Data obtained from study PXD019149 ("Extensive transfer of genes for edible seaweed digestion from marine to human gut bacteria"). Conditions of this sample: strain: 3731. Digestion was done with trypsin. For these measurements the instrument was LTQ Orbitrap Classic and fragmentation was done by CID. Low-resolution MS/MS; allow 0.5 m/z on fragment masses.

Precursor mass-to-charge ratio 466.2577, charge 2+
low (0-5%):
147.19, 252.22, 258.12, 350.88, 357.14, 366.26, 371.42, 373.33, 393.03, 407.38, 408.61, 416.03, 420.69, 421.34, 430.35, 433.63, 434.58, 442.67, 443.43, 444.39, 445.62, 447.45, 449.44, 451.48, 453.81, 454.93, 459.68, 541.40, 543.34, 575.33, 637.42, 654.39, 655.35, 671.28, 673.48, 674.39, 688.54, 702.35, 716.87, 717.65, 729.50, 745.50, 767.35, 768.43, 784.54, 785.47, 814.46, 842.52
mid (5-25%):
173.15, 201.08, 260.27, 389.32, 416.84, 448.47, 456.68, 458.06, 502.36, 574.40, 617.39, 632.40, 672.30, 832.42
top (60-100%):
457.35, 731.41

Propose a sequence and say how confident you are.
* VTNDIELK (99%)

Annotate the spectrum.
mz,ion
147.19,y1+
260.27,y2+
389.32,y3+
502.36,y4+
617.39,y5+
731.41,y6+
366.26,y6++
832.42,y7+
416.84,y7++
201.08,b2+
430.35,b4+
543.34,b5+
672.30,b6+
785.47,b7+
814.46,y7-H2O+
654.39,b6-H2O+
767.35,b7-H2O+
173.15,a2+
457.35,precursor-H2O++
458.06,precursor-NH3++
673.48,b6+ isotope

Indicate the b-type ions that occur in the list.
b2, b4, b5, b6 and b7.

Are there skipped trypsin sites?
Count: 0.

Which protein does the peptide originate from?
Small ribosomal subunit protein uS5 (rpsE, Q8A493), residues 10 to 17.